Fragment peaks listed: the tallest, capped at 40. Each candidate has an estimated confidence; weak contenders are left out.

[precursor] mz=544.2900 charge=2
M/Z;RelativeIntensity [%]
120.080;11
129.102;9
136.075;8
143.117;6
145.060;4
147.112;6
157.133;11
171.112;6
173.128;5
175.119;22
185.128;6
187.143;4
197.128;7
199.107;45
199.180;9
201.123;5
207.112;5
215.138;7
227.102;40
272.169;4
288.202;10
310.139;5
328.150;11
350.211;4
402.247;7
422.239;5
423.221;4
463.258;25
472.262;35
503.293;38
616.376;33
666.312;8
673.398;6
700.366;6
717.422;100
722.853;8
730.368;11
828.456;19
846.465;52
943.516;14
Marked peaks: 145.060 b2; 175.119 y1; 187.143 internal TL-CO; 197.128 internal TL-H2O; 199.107 internal PE-CO; 215.138 internal TL; 227.102 internal PE; 288.202 y2; 310.139 internal PET-H2O; 328.150 internal PET; 350.211 y6-H2O 2+; 402.247 y3; 463.258 y8-H2O 2+; 472.262 y8 2+; 503.293 y4; 616.376 y5; 717.422 y6; 828.456 y7-H2O; 846.465 y7; 943.516 y8
ID: GSPETLTNLR (prob. 0.99)
Theoretical neutral mass: 1086.5669 Da; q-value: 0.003; Taxon: Homo sapiens; Measured neutral mass: 1086.565 Da; Specificity: one end was not made by the enzyme; Residues whose order the peaks leave open: G1-S2

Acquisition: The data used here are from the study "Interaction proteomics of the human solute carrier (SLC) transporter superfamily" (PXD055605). Sample source (organism): Homo sapiens. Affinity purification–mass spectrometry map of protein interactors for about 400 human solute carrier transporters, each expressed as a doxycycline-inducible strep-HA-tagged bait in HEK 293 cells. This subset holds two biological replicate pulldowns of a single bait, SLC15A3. The protein sample was treated with trypsin for digestion. The spectra come from Q Exactive, and fragmentation was by HCD.